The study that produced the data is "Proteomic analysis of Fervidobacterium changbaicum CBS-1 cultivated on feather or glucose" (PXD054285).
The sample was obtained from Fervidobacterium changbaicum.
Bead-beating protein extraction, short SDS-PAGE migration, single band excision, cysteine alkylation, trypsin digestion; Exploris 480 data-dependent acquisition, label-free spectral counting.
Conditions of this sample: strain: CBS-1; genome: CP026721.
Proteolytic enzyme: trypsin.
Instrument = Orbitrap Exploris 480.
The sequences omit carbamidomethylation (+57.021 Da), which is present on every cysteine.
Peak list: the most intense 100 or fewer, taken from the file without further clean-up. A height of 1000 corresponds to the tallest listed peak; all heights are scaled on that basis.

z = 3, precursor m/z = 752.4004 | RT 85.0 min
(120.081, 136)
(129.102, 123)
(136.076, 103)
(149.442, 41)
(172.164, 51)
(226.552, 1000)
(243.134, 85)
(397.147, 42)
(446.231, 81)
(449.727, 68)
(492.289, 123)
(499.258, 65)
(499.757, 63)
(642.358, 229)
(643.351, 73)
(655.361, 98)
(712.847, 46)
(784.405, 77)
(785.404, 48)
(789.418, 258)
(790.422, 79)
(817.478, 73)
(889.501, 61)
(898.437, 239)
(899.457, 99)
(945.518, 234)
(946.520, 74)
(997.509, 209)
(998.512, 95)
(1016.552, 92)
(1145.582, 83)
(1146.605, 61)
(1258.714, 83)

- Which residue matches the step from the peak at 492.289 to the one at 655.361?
  The spacing of 163.072 matches tyrosine (Y), whose residue mass is 163.063.

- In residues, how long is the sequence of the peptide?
  Residues: 21.

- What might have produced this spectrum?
  HAVALYENVLEAGVFPVSSPR [near certain]

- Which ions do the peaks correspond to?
  y4: 446.231
y6: 642.358
y7: 789.418
y9: 945.518
y10: 1016.552
y11: 1145.582
b5: 492.289
b6: 655.361
b7: 784.405
b8: 898.437
b8++: 449.727
b9: 997.509
b9++: 499.258
internal LE: 243.134
imm. F: 120.081
imm. Y: 136.076
b9++ isotope: 499.757
b7 isotope: 785.404
y7 isotope: 790.422
y9 isotope: 946.520
b9 isotope: 998.512

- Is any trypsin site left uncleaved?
  None.

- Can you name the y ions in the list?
  y4, y6, y7, y9, y10 and y11.